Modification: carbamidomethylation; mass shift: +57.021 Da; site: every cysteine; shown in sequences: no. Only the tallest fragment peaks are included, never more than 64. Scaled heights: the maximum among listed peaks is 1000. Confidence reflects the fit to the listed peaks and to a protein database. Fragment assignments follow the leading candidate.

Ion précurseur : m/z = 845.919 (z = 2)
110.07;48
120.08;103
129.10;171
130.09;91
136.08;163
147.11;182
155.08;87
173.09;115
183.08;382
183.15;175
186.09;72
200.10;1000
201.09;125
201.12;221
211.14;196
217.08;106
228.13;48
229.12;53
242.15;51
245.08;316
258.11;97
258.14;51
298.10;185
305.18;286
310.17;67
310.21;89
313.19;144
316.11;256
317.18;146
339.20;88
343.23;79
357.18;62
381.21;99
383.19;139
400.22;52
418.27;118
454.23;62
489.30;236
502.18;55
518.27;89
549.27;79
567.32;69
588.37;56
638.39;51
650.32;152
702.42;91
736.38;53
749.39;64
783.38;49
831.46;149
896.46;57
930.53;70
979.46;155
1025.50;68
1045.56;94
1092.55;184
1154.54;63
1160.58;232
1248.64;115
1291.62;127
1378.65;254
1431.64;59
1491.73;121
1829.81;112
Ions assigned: 129.10 y1-H2O, 130.09 y1-NH3, 147.11 y1, 183.08 b2-NH3, 200.10 b2, 201.12 internal-LS, 229.12 internal-VE, 242.15 internal-QL, 305.18 y3, 313.19 b3, 383.19 b4-NH3, 400.22 b4, 489.30 y5, 588.37 y6, 702.42 y7, 831.46 y8, 930.53 y9, 1045.56 y10, 1160.58 y11, 1291.62 y12, 1378.65 y13, 1491.73 y14
Peptide matches:
#1 AQLSMDDVENVAIGTK (99%)
Elemental formula: C70H119N19O27S; Calculated mass: 1689.8244 Da; Intensity explained: 49%; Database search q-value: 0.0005; Neutral mass: 1689.823 Da; Residues the ladder does not order: A1-Q2, A12-I13, G14-T15

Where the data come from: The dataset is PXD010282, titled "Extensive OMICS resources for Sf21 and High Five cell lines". The study covers Spodoptera frugiperda and Trichoplusia ni. Experimental condition: strain: Sf21; material: cells; extract: tryptic peptides, high pH reversed-phase prefractionated; method: MaxQuant Andromeda peak list, HCD FTMS. Digest: trypsin. Note that fragments of known charge are reported as if singly charged.